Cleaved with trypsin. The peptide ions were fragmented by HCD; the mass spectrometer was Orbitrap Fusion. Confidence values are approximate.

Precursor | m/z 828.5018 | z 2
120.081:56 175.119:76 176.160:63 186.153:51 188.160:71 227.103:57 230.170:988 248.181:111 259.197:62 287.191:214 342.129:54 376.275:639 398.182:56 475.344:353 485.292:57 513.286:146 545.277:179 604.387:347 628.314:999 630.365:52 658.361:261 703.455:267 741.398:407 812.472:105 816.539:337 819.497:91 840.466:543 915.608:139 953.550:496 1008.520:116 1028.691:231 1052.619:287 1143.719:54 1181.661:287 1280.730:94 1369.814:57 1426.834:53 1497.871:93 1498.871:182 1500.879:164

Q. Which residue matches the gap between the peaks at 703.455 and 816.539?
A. A gap of 113.084 fits leucine or isoleucine (L/I), residue mass 113.084.

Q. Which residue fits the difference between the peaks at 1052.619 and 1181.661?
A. A residue mass of 129.043, that of glutamate (E), matches the observed gap of 129.042.

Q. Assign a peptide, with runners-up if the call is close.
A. [+229.1629]-GPEDLVLVEVK[+229.1629] (confidence 99%)

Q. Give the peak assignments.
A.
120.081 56 ?
175.119 76 ?
176.160 63 ?
186.153 51 ?
188.160 71 ?
227.103 57 internal-PE
230.170 988 intact tag
248.181 111 ?
259.197 62 a1
287.191 214 b1
342.129 54 internal-PED
376.275 639 y1
398.182 56 ?
475.344 353 y2
485.292 57 a3
513.286 146 b3
545.277 179 ?
604.387 347 y3
628.314 999 b4
630.365 52 ?
658.361 261 ?
703.455 267 y4
741.398 407 b5
812.472 105 a6
816.539 337 y5
819.497 91 parent-H2O 2+
840.466 543 b6
915.608 139 y6
953.550 496 b7
1008.520 116 ?
1028.691 231 y7
1052.619 287 b8
1143.719 54 y8
1181.661 287 b9
1280.730 94 b10
1369.814 57 y10
1426.834 53 ?
1497.871 93 ?
1498.871 182 ?
1500.879 164 ?

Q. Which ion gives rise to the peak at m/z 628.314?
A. Peak at m/z 628.314, assigned b4: the first 4 residues (GPED), charge 1+.

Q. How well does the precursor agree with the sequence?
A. That is an error of -1.2 ppm, since the calculated m/z is 828.5028.

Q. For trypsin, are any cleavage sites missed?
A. No missed sites.

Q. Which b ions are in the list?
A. b1, b3, b4, b5, b6, b7, b8, b9 and b10.